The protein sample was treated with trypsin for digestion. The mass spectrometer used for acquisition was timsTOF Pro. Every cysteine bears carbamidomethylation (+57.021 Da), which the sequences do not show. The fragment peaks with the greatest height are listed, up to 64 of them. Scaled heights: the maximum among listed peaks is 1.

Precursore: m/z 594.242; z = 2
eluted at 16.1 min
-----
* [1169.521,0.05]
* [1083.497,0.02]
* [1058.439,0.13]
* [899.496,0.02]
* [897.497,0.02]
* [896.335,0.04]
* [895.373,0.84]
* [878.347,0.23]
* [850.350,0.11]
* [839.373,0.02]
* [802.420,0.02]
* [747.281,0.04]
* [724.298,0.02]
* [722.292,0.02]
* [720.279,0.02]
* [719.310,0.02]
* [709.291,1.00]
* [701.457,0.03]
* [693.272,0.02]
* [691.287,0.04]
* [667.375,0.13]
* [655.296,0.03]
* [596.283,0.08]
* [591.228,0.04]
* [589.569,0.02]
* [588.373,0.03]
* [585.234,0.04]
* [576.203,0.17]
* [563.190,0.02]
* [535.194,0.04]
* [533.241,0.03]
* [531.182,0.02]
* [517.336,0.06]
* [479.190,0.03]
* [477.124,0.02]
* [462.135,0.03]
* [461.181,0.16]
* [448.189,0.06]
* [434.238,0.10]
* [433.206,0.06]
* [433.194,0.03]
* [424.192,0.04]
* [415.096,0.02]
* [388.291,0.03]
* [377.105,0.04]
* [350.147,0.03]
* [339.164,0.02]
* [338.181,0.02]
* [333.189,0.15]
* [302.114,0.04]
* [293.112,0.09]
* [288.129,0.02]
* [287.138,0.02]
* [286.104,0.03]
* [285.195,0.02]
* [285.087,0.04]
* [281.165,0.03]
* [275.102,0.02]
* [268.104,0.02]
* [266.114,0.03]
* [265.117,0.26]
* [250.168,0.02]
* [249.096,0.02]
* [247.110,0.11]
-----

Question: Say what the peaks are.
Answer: y2 = 333.19, y3 = 434.24, y5 = 709.29, y6 = 895.37, y6^2+ = 448.19, y7 = 1058.44, b2 = 293.11, b3 = 479.19, y5-H2O = 691.29, y6-NH3 = 878.35, b2-H2O = 275.10, b3-H2O = 461.18, b4-H2O = 576.20, a2 = 265.12, precursor-H2O^2+ = 585.23, internal-WD = 302.11, internal-YW = 350.15, internal-WDCT = 563.19

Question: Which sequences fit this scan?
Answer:
#1 EYWDCTWK, 99%

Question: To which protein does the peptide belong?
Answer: Adenosylhomocysteinase (ahcY, B2UR10), residues 110 to 117.